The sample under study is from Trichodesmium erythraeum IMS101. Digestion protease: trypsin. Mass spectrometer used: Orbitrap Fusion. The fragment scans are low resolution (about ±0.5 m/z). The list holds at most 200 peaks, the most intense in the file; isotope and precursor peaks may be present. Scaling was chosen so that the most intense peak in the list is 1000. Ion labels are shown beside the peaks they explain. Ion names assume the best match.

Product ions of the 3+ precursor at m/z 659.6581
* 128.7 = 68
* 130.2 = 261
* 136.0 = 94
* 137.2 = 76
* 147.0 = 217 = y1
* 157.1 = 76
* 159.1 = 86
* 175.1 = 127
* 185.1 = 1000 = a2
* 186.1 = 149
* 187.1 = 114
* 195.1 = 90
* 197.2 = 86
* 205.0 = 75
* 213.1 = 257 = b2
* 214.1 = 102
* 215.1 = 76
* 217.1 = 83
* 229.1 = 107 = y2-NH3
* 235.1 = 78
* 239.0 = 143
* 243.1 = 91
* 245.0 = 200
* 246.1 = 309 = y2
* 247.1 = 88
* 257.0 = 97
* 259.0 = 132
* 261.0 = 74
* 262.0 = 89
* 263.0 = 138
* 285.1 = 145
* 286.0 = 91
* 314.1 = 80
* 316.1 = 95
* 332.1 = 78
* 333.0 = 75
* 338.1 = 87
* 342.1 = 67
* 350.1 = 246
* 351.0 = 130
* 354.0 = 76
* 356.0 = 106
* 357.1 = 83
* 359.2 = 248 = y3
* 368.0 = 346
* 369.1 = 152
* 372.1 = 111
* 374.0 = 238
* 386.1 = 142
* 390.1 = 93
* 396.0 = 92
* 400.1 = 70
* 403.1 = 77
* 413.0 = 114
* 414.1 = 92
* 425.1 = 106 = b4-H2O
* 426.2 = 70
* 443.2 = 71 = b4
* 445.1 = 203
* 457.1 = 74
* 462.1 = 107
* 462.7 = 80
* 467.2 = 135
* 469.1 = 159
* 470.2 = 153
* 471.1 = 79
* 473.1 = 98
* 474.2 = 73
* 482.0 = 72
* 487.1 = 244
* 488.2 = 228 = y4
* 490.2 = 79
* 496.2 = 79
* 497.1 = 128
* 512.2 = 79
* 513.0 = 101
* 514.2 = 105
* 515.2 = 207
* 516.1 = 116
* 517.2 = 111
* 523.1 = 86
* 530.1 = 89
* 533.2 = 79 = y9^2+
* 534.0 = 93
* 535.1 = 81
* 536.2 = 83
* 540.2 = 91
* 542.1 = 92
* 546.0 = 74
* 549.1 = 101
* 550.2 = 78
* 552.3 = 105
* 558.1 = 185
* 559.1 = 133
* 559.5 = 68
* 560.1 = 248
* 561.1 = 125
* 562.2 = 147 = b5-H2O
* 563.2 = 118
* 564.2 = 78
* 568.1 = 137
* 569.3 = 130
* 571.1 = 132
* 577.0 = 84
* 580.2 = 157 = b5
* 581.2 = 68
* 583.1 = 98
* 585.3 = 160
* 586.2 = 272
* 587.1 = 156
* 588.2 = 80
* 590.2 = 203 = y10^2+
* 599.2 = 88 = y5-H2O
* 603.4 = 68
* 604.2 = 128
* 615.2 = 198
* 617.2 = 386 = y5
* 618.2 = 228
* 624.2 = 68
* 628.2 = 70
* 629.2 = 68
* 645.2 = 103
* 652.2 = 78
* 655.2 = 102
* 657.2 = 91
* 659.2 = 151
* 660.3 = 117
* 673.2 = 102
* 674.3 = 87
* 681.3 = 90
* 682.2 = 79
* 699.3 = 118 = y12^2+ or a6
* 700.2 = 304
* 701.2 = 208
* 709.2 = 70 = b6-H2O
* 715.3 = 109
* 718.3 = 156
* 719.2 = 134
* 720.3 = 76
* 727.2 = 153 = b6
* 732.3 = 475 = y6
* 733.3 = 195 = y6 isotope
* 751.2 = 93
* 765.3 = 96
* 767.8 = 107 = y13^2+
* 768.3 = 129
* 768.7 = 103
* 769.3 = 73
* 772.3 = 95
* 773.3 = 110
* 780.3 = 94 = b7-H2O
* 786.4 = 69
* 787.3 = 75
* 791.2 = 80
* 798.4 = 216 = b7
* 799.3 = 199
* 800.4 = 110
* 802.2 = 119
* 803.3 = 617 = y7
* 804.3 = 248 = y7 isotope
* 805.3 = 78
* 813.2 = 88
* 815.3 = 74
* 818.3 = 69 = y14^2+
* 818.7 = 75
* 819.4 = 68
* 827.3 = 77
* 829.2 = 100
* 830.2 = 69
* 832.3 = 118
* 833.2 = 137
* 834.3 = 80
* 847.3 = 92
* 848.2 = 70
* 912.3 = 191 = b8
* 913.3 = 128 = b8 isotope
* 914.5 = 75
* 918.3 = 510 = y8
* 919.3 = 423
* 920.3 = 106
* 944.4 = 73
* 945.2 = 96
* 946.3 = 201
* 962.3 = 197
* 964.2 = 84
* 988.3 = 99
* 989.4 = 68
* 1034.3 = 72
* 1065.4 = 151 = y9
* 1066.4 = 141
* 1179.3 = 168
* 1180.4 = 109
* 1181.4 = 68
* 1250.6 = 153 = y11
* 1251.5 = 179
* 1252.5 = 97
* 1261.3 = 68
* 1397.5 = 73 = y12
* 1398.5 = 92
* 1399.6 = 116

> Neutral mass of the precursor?
Neutral mass = 3 × (m/z − 1.00728) = 1975.952 Da.

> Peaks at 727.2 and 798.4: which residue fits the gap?
Delta = 71.2; match: alanine (A) (residue mass 71.0).

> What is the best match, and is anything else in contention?
LVETHFANFDADEELVK 99%